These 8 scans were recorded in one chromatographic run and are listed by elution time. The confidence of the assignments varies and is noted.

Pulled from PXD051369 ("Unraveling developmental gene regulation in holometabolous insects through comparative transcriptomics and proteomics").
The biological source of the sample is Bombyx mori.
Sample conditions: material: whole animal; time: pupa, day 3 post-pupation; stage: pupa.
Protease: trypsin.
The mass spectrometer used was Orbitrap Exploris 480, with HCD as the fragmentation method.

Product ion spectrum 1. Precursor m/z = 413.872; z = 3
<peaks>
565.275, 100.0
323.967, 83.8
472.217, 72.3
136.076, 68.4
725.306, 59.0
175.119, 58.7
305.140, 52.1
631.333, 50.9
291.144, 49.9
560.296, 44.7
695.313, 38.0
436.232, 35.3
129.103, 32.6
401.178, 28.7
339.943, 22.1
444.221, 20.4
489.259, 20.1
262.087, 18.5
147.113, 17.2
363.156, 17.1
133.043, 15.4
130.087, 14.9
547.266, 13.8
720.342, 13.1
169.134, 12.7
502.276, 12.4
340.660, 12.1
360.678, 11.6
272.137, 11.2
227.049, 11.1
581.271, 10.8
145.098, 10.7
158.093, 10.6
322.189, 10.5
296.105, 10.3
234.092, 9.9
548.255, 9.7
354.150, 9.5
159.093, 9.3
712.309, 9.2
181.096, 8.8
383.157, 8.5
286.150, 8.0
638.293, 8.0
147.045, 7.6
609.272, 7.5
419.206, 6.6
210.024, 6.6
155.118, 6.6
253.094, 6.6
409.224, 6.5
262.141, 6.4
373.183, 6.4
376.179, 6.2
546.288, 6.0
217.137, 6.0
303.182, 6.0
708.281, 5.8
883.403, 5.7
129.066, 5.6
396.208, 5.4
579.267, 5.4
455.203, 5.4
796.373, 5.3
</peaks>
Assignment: RDEAHAAWQR (0.99)
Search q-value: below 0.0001
Peaks accounted for: y1-NH3 = 158.093, imm W = 159.093, y1 = 175.119, b2 = 272.137, y2-NH3 = 286.150, y2 = 303.182, b5²⁺ = 305.140, b6²⁺ = 340.660, a3 = 373.183, b7²⁺ = 376.179, b3 = 401.178, a4 = 444.221, b4 = 472.217, y3 = 489.259, y4 = 560.296, b5 = 609.272, y5 = 631.333

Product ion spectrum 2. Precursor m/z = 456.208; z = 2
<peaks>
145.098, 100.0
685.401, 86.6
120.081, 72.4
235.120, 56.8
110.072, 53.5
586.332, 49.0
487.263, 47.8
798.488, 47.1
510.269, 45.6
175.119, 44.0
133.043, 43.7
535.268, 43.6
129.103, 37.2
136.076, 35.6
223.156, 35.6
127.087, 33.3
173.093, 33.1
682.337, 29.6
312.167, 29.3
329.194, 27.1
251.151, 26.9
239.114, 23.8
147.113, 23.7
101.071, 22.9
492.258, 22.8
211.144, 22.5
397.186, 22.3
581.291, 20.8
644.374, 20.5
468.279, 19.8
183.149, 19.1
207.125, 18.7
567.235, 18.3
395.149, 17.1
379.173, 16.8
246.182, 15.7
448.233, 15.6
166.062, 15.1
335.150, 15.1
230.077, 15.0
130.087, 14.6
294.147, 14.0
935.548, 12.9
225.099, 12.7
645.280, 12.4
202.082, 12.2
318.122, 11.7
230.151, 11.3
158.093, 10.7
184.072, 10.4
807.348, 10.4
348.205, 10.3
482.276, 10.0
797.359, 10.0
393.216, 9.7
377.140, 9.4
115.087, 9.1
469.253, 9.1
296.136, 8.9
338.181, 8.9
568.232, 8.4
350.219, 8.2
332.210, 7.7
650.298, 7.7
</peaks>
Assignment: NDFSIC(cam)R (0.99)
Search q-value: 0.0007
Peaks accounted for: imm F = 120.081, imm C(cam) = 133.043, y1-NH3 = 158.093, y1 = 175.119, a2 = 202.082, b2 = 230.077, y2-NH3 = 318.122, y2 = 335.150, b3 = 377.140, y3 = 448.233, y4 = 535.268, y5 = 682.337, y6 = 797.359
Likely also present: TAC(cam)PHIVVGTPGR [z=3] - b2 = 173.093, y3 = 329.194, y5 = 487.263, b5 = 567.235, y6 = 586.332, y7 = 685.401, y8 = 798.488, y9 = 935.548

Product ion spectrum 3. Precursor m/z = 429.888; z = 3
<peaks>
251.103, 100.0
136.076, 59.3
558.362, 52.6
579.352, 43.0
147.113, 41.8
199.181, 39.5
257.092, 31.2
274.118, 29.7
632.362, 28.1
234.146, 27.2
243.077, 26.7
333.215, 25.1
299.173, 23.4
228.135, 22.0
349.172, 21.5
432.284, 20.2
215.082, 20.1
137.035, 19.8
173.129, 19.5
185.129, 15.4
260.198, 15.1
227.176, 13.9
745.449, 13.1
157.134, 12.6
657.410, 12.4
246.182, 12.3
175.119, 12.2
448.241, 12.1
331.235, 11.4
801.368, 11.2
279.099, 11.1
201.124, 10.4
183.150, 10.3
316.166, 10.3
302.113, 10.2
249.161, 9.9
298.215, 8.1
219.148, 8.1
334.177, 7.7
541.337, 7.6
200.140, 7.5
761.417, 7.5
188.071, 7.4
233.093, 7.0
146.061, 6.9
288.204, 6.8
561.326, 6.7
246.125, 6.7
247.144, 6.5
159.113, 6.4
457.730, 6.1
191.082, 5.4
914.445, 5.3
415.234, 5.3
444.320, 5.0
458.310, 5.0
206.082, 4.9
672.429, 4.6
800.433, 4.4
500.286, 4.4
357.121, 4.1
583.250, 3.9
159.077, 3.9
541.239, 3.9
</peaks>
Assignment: LYPLSEHWSR (0.55); or other (0.45)
Peaks accounted for: imm Y = 136.076, y1 = 175.119, a2 = 249.161, y7²⁺ = 457.730, y6 = 801.368, y7 = 914.445

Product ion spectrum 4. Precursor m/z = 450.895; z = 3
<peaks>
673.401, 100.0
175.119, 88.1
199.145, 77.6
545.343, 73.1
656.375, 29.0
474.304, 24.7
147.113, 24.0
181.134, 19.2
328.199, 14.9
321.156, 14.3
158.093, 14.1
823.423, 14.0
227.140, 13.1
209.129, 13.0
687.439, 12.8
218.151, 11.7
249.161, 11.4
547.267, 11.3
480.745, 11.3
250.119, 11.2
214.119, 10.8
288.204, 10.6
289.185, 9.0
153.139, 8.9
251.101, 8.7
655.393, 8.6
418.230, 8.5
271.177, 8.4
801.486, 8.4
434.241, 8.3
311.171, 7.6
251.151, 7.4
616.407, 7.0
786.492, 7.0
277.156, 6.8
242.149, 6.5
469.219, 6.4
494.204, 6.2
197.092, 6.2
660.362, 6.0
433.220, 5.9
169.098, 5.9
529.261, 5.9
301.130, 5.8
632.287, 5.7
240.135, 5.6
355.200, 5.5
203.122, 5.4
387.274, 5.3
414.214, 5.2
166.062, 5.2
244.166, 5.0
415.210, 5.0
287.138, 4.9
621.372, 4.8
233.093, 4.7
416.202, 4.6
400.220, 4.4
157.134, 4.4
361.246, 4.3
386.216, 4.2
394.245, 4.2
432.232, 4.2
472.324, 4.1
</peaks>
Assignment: NYIHYIEEAAK (0.90)
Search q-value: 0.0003
Peaks accounted for: y1 = 147.113, y2 = 218.151, a2 = 250.119, y3-H2O = 271.177, y3 = 289.185, y4-H2O = 400.220, y4 = 418.230, y8²⁺ = 480.745, y5-H2O = 529.261, y5 = 547.267, y6 = 660.362, y7 = 823.423

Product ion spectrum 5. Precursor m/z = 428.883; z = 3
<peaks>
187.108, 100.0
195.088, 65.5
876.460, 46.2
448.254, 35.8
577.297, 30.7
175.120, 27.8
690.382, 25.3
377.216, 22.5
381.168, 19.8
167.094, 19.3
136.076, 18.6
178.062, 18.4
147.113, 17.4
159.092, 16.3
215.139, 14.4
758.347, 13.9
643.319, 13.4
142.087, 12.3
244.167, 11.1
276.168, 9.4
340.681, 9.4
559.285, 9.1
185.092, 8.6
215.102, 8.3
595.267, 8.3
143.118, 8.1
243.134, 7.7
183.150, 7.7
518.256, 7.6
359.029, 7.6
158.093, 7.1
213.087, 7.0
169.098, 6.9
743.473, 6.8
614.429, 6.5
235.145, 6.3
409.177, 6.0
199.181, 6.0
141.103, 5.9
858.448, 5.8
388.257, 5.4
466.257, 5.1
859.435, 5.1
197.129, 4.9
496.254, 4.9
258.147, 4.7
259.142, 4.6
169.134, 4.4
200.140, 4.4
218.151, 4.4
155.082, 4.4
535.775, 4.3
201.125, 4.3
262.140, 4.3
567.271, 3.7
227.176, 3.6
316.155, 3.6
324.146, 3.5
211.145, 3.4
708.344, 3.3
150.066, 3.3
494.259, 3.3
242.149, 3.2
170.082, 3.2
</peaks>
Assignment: DVGHWLEATTR (0.99)
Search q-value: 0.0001
Peaks accounted for: y1-NH3 = 158.093, imm W = 159.092, int GH-CO = 167.094, y1 = 175.120, a2 = 187.108, int GH = 195.088, b2 = 215.102, int LE-CO = 215.139, int LE = 243.134, y2-NH3 = 259.142, y2 = 276.168, int HW = 324.146, y3 = 377.216, int GHW = 381.168, y4 = 448.254, y9²⁺ = 535.775, y5-H2O = 559.285, a5 = 567.271, y5 = 577.297, b5 = 595.267, y6 = 690.382, b6 = 708.344, y7-H2O = 858.448, y7-NH3 = 859.435, y7 = 876.460

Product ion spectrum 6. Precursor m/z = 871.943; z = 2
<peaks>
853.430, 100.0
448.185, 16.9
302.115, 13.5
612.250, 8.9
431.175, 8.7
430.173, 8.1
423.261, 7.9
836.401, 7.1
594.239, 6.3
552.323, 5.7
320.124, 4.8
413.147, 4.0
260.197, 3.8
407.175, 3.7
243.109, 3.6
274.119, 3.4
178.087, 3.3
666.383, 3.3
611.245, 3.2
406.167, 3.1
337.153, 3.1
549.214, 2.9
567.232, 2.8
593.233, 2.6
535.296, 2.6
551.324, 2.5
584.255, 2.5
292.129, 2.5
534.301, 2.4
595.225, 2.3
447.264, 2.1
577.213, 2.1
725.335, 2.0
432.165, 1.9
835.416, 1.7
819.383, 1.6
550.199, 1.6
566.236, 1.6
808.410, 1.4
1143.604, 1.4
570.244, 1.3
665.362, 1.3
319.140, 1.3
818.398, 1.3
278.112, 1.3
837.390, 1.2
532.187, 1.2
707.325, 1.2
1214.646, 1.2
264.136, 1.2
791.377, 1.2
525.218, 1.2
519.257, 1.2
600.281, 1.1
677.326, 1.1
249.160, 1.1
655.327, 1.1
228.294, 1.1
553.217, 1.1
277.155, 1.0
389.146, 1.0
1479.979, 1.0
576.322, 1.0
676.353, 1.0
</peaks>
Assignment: YLDHAATTNFTTFIK (0.90)
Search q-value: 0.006
Peaks accounted for: a2 = 249.160, y2 = 260.197, b2 = 277.155, b5 = 600.281, y12²⁺ = 676.353, y10 = 1143.604, y11 = 1214.646

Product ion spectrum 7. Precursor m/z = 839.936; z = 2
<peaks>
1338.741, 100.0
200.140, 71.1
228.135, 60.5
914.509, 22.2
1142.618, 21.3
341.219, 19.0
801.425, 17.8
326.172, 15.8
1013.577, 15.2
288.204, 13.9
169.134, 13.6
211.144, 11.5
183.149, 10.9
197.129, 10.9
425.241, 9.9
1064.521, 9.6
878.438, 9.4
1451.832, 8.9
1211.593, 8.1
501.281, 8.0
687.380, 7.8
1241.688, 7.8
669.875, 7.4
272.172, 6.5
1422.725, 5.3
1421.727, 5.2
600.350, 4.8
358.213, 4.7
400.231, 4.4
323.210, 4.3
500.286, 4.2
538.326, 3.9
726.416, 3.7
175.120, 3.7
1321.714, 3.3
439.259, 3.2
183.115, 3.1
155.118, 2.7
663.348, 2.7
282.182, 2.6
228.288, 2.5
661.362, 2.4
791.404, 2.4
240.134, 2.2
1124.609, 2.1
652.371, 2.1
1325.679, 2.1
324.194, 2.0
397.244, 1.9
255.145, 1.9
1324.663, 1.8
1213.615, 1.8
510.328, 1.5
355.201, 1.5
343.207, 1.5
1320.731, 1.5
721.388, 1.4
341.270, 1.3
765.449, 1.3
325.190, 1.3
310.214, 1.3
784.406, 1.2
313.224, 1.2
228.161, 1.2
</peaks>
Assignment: GSIPLFWSQYPDIR (0.90)
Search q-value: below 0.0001
Peaks accounted for: y1 = 175.120, b3-H2O = 240.134, y2 = 288.204, b4 = 355.201, y4 = 500.286, y5 = 663.348, y6 = 791.404, b7 = 801.425, y7 = 878.438, y8 = 1064.521, y9 = 1211.593, y10 = 1324.663, y11 = 1421.727, y11 isotope = 1422.725
Likely also present: NILPVEVLNSVTGAPR [z=2] - b2 = 228.135, y2 = 272.172, b3 = 341.219, y3 = 343.207, y4 = 400.231, y5 = 501.281, y6 = 600.350, y7 = 687.380, b7 = 765.449, y9 = 914.509, y10 = 1013.577, y11 = 1142.618, y12 = 1241.688, y13 = 1338.741, y14 = 1451.832

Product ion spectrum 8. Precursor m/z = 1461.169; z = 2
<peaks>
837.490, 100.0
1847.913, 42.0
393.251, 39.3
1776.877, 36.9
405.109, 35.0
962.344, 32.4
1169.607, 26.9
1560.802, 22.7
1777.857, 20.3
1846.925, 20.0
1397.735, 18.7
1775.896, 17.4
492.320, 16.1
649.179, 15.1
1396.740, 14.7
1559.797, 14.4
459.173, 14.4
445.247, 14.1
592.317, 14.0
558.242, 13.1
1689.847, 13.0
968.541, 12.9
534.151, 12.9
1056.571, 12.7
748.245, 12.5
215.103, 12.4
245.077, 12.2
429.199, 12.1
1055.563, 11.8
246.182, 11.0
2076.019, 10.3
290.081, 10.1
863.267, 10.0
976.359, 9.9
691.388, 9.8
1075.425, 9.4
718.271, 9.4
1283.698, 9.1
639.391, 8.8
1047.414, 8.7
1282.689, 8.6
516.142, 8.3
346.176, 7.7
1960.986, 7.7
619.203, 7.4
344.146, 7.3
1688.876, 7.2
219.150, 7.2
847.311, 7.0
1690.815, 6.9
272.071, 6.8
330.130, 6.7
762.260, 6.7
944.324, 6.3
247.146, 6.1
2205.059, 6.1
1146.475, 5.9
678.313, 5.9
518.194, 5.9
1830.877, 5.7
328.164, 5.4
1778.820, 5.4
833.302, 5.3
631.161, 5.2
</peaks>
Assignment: VDVDEC(cam)EDIASEYNINSMPTFVFVK (0.99)
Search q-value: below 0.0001
Peaks accounted for: b2 = 215.103, int FV-CO = 219.150, int DE = 245.077, y2 = 246.182, int FV = 247.146, int EC(cam)-H2O = 272.071, int EC(cam) = 290.081, int DVD = 330.130, int VDE = 344.146, int PTF = 346.176, y3 = 393.251, int DEC(cam) = 405.109, b4 = 429.199, int PTFV = 445.247, int DVDE = 459.173, y4 = 492.320, int C(cam)EDI = 518.194, int DEC(cam)E = 534.151, b5 = 558.242, int PTFVF = 592.317, y5 = 639.391, int PTFVFV = 691.388, b6 = 718.271, y7 = 837.490, b7 = 847.311, b8 = 962.344, y9 = 1055.563, y9 isotope = 1056.571, b9 = 1075.425, b10 = 1146.475, y10 = 1169.607, y11 = 1282.689, y11 isotope = 1283.698, y12 = 1396.740, y12 isotope = 1397.735, y13 = 1559.797, y13 isotope = 1560.802, y16 = 1846.925, y16 isotope = 1847.913